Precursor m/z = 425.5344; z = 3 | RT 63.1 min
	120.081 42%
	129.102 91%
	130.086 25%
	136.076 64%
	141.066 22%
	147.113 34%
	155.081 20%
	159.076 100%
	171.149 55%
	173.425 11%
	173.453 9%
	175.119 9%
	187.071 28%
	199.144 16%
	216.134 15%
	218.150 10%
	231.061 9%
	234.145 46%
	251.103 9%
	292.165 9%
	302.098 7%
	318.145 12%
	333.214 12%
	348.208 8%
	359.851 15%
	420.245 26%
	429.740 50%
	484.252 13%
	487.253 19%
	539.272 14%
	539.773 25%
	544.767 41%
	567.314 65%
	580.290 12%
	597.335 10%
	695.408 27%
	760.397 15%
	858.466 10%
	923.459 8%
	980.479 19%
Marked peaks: {"147.113": "y1 +K", "234.145": "y2 +S", "333.214": "y3 +V", "420.245": "y4 +S", "567.314": "y5 +F", "695.408": "y6 +K", "348.208": "y6(2+)", "858.466": "y7 +Y", "429.740": "y7(2+)", "487.253": "y8(2+) +D", "544.767": "y9(2+) +D", "580.290": "y10(2+) +A", "187.071": "b2 +DA", "302.098": "b3 +D", "129.102": "y1-18", "130.086": "y1-17", "216.134": "y2-18", "159.076": "a2", "231.061": "int. DD", "292.165": "int. YK", "120.081": "immonium F", "136.076": "immonium Y"}
Putative IDs:
1) DADDYKFSVSK 99%
Mass error: -1.0 ppm; Matched intensity: 72%; Bonds covered: 10 of 10; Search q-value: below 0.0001; Source protein: Cell wall-binding repeat protein (CLOSTASPAR_06705, C0DBP8); Protein positions: 481-491; Measured neutral mass: 1273.581 Da; Order not fixed by the main ion series: none

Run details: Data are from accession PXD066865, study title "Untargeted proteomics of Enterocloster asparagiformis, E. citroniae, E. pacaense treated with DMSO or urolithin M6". Experimental condition: material: cell lysate; treatment: vehicle (DMSO); time: 4 h. Proteins were proteolysed with trypsin. Spectra were acquired on Orbitrap Fusion.